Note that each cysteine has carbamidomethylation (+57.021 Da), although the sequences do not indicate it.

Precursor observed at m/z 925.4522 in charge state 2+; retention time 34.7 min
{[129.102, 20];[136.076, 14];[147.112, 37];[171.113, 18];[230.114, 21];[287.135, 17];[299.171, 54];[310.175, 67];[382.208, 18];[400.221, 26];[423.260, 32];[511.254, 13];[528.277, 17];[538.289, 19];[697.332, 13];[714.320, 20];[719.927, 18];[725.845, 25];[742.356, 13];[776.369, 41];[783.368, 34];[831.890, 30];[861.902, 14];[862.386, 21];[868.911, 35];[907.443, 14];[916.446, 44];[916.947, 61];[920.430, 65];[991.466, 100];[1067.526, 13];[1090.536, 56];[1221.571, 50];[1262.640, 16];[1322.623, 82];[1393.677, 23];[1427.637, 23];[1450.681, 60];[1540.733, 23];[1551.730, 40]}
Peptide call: LGQTGATMVAHNMDLYK 0.99
Elemental formula: C79H128N22O25S2
Calculated monoisotopic mass: 1848.8862 Da
Intensity explained: 94%
Cleavages seen: 15 of 16
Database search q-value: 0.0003
Precursor neutral mass: 1848.890 Da
Order taken from the database: N12-M13
Interpreted peaks: 129.102: y1-H2O | 136.076: imm. Y | 147.112: y1 | 171.113: b2 | 230.114: internal-QT | 287.135: internal-GQT | 299.171: b3 | 310.175: y2 | 382.208: b4-H2O | 400.221: b4 | 423.260: y3 | 511.254: b6-NH3 | 528.277: b6 | 538.289: y4 | 697.332: y12 2+ | 714.320: b14 2+ | 725.845: y13 2+ | 742.356: b8-H2O | 776.369: y14 2+ | 783.368: y6 | 831.890: y15-NH3 2+ | 868.911: y16 2+ | 916.446: parent-H2O 2+ | 916.947: parent-NH3 2+ | 920.430: y7 | 991.466: y8 | 1067.526: b11 | 1090.536: y9 | 1221.571: y10 | 1322.623: y11 | 1393.677: y12 | 1427.637: b14 | 1450.681: y13 | 1540.733: b15 | 1551.730: y14

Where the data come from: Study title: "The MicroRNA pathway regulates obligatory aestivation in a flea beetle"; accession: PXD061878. The specimen is from Psylliodes chrysocephalus. Sample details: material: whole body, adult females (pool of 4). Proteins were subjected to digestion with trypsin. Fragmentation: HCD; instrument: Q Exactive.